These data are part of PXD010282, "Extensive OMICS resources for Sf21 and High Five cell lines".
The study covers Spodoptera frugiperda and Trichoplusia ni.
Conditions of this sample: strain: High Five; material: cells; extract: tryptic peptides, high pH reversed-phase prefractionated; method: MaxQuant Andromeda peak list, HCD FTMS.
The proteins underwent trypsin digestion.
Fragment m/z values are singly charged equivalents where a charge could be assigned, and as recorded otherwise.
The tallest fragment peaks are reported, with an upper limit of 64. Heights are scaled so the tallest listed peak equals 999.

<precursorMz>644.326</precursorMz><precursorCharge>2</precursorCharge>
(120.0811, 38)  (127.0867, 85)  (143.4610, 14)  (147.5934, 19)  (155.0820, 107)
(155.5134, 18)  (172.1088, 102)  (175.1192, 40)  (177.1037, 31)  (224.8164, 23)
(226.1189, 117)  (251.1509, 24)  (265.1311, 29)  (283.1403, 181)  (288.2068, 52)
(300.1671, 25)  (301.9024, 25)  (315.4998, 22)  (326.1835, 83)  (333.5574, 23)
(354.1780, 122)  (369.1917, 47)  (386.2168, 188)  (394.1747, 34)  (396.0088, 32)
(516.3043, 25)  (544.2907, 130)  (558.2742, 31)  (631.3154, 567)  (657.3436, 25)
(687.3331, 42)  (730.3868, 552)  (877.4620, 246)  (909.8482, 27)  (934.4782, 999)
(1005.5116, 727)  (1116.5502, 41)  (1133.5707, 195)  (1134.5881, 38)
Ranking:
  GPQAGFVSGTPGGR [high, 99%]
Elemental formula: C55H86N18O18 | Calculated mass: 1286.6367 Da | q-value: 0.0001
Explained peaks:
(120.0811, 38) [F immonium]  (127.0867, 85) [a2]  (143.4610, 14) [none]  (147.5934, 19) [none]  (155.0820, 107) [b2]
(155.5134, 18) [none]  (172.1088, 102) [none]  (175.1192, 40) [y1]  (177.1037, 31) [none]  (224.8164, 23) [none]
(226.1189, 117) [int PQ]  (251.1509, 24) [none]  (265.1311, 29) [b3-H2O]  (283.1403, 181) [b3]  (288.2068, 52) [none]
(300.1671, 25) [none]  (301.9024, 25) [none]  (315.4998, 22) [none]  (326.1835, 83) [a4]  (333.5574, 23) [none]
(354.1780, 122) [b4]  (369.1917, 47) [y4-NH3]  (386.2168, 188) [y4]  (394.1747, 34) [b5-NH3]  (396.0088, 32) [none]
(516.3043, 25) [none]  (544.2907, 130) [y6]  (558.2742, 31) [b6]  (631.3154, 567) [y7]  (657.3436, 25) [b7]
(687.3331, 42) [none]  (730.3868, 552) [y8]  (877.4620, 246) [y9]  (909.8482, 27) [none]  (934.4782, 999) [y10]
(1005.5116, 727) [y11]  (1116.5502, 41) [y12-NH3]  (1133.5707, 195) [y12]  (1134.5881, 38) [none]